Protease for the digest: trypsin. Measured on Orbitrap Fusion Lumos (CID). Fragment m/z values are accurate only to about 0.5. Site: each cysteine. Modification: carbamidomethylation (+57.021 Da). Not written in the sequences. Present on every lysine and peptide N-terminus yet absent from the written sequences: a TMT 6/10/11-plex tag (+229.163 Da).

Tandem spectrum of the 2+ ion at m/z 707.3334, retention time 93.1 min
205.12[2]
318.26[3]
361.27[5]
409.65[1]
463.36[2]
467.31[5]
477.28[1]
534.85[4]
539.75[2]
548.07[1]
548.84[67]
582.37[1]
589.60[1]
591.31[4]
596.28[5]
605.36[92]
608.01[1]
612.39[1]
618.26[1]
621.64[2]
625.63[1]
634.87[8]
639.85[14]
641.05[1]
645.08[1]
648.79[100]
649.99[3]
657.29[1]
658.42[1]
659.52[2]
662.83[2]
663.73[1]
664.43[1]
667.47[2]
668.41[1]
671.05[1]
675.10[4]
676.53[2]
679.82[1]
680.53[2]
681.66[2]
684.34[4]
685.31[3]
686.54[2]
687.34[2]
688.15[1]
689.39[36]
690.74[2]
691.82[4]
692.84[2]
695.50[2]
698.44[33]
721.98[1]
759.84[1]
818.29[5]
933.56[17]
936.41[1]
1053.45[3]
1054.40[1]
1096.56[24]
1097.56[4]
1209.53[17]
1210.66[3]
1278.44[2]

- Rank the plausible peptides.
  MPCAEDYLSV (confidence 99%)

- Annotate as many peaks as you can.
  * 318.26 = y3+
* 361.27 = b1+
* 463.36 = y4-H2O+
* 596.28 = y5+
* 689.39 = b4+
* 698.44 = prec-H2O++
* 818.29 = b5+
* 933.56 = b6+
* 1053.45 = y9+
* 1054.40 = y9+ isotope
* 1096.56 = b7+
* 1097.56 = b7+ isotope
* 1209.53 = b8+
* 1210.66 = b8+ isotope

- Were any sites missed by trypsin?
  None were missed.